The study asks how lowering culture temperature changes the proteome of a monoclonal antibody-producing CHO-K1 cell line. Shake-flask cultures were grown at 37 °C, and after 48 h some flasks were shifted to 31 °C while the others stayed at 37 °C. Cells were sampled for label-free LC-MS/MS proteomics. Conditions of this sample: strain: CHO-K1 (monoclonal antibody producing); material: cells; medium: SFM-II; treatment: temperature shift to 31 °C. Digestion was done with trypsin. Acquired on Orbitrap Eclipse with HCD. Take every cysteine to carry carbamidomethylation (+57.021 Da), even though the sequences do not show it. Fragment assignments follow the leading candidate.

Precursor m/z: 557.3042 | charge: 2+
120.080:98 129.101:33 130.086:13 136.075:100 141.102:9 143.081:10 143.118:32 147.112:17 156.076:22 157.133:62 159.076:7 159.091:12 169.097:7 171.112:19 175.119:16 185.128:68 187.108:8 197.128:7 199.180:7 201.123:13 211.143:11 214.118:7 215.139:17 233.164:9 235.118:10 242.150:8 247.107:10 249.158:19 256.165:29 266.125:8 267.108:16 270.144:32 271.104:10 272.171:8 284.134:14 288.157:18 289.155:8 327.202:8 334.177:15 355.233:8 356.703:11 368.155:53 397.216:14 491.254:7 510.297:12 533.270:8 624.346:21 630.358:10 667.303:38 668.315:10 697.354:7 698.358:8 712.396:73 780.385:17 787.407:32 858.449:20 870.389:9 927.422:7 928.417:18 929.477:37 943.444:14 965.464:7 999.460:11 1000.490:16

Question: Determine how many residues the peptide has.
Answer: It contains 10 residues.

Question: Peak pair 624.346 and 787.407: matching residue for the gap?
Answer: The gap amounts to 163.061; the matching residue is tyrosine (Y) at residue mass 163.063.

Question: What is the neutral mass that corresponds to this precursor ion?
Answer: From (m/z − 1.00728) × 2 we get 1112.594 Da.

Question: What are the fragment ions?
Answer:
mz,ion
136.075,immonium Y
156.076,y1
157.133,a2
185.128,b2
214.118,int AAA
256.165,b3
266.125,y2-H2O
267.108,y2-NH3
284.134,y2
327.202,b4
355.233,int LLQ
397.216,y3
510.297,y4
624.346,y5
787.407,y6
858.449,y7
929.477,y8

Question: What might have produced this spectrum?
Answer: LAAAYNLLQH 0.99

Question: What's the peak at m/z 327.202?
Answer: The ion b4 accounts for m/z 327.202: the first 4 residues (LAAA), charge 1+.